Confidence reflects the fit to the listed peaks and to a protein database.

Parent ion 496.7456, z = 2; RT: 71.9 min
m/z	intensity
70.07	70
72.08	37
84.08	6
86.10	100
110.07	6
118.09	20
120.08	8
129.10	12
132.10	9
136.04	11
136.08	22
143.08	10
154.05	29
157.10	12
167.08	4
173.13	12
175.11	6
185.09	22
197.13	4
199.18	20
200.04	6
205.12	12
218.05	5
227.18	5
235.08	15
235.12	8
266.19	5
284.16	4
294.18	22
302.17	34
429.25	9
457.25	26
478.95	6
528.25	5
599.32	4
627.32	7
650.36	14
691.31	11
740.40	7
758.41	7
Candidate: SM[+15.9949]PPVYPSV, 99%
Modified residues: oxidation on M2
Chemical formula: C45H69N9O14S
Precursor error: +8.2 ppm
Matched intensity: 47%
Backbone bonds with an ion: 5 of 8
Precursor neutral mass: 991.477 Da
Residues the ladder does not order: S1-M2, P3-V5
Fragment assignments:
70.07 → Imm-P
72.08 → Imm-V
118.09 → y1
136.08 → Imm-Y
205.12 → y2
235.08 → b2
284.16 → y3-H2O
294.18 → int(PPV)
302.17 → y3
457.25 → int(PPVY)
528.25 → b5
627.32 → b6-CH4SO
691.31 → b6
740.40 → y7-H2O
758.41 → y7

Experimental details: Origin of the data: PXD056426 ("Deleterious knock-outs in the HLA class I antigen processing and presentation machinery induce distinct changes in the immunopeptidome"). Origin (species): Homo sapiens. Conditions of this sample: strain: HAP1; material: cultured cells; extract: HLA class I immunopeptides (W6/32 immunoprecipitation). Prep note: protease digestion skipped. Fragmentation was carried out by HCD, with Q Exactive HF as the instrument.